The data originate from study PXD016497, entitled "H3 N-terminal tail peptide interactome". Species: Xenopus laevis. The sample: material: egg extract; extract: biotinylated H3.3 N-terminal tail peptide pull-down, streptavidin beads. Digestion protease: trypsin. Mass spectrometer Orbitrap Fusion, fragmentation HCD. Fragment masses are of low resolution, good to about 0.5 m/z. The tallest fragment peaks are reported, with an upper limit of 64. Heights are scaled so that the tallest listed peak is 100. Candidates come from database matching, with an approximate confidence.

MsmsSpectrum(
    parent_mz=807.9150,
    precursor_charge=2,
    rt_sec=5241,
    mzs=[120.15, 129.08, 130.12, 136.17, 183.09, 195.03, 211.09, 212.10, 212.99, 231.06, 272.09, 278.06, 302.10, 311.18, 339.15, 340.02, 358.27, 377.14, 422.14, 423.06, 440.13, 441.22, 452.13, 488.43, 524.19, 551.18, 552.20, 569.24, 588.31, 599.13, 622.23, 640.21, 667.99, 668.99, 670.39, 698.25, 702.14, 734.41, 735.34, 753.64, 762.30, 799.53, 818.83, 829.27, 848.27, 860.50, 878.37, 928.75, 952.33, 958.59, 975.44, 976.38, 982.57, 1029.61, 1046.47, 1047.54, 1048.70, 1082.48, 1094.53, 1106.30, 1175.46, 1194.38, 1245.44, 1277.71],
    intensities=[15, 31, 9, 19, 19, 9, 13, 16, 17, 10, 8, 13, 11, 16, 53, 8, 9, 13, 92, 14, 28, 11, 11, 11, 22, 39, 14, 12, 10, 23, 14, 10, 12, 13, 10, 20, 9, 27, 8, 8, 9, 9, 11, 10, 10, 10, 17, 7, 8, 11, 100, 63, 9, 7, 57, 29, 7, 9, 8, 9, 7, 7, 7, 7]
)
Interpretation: (-17.03)-QVQTEAPGSPIFVMK
Confidence: 0.99
Competing matches: n/a
Formula: C73H115N17O22S; Error: +1.9 ppm; Intensity explained: 65%; Source protein: acetyl-CoA carboxylase (LOC108715603, A0A1L8HZX3); Species: Xenopus laevis
Assignments: 120.15: immonium F | 129.08: y1-H2O | 183.09: a2 | 211.09: b2 | 278.06: y2 | 311.18: a3 | 339.15: b3 | 377.14: y3 | 422.14: b4-H2O | 440.13: b4 | 441.22: b4+i | 488.43: y9^2 | 524.19: y4 | 551.18: b5-H2O | 569.24: b5 | 588.31: y11^2 | 622.23: b6-H2O | 640.21: b6 | 734.41: y6 | 735.34: y6+i | 878.37: y8 | 975.44: y9 | 976.38: y9+i | 1029.61: y10-NH3 | 1046.47: y10 | 1047.54: y10+i | 1175.46: y11